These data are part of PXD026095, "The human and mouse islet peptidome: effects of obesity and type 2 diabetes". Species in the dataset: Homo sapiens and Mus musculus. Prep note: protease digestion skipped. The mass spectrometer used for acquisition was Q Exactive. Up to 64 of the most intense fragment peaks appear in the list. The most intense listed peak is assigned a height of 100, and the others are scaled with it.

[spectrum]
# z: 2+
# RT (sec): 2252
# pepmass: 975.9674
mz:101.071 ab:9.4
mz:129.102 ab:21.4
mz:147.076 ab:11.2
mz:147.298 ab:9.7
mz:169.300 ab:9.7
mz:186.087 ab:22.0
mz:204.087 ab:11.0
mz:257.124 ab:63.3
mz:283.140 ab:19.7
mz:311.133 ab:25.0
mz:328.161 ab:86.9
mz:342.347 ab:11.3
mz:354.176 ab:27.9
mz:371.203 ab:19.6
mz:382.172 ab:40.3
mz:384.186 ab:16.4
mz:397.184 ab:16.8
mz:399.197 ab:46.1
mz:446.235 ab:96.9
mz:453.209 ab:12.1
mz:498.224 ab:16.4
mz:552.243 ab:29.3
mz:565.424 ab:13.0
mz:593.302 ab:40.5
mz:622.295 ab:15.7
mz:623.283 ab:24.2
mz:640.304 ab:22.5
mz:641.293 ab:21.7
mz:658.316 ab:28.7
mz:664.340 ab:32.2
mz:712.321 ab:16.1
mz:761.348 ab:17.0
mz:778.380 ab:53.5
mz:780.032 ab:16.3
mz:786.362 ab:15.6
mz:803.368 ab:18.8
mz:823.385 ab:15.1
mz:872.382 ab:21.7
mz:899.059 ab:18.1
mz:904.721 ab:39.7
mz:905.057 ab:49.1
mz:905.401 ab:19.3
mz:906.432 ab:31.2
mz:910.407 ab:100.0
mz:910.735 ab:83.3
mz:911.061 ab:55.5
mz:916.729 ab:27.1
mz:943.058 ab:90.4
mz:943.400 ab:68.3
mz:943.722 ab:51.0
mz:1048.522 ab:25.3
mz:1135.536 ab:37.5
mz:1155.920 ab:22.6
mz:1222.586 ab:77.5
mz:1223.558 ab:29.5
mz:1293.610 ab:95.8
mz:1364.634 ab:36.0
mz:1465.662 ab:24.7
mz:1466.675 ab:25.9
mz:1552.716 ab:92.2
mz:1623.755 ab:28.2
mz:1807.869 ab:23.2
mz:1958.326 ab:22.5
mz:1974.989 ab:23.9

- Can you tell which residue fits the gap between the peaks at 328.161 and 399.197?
  Difference 71.036, in line with alanine (A) (residue mass 71.037).

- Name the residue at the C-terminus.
  Glutamine [Q].

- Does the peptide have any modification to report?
  No, nothing to report.

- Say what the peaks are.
  imm. Q	101.071
y1	147.076
int(AN)	186.087
b3	257.124
b4-17	311.133
b4	328.161
a5	371.203
b5-17	382.172
b5	399.197
y4	446.235
y5	593.302
b8-18	640.304
b8-17	641.293
b8	658.316
y6	664.340
b9-17	712.321
y7-17	761.348
y7	778.380
y8	906.432
y10	1048.522
y11	1135.536
y12	1222.586
y13	1293.610
y14	1364.634
y16	1552.716
y17	1623.755

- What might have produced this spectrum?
  AANAASTAASSAAQNAFKGNQ
Assignment confidence: very strong
Next best: -

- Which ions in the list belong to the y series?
  y1, y4, y5, y6, y7, y8, y10, y11, y12, y13, y14, y16 and y17.

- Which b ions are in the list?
  b3, b4, b5 and b8.

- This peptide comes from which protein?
  Secretory carrier-associated membrane protein 1 (SCAMP1, O15126, Homo sapiens), residues 317 to 337.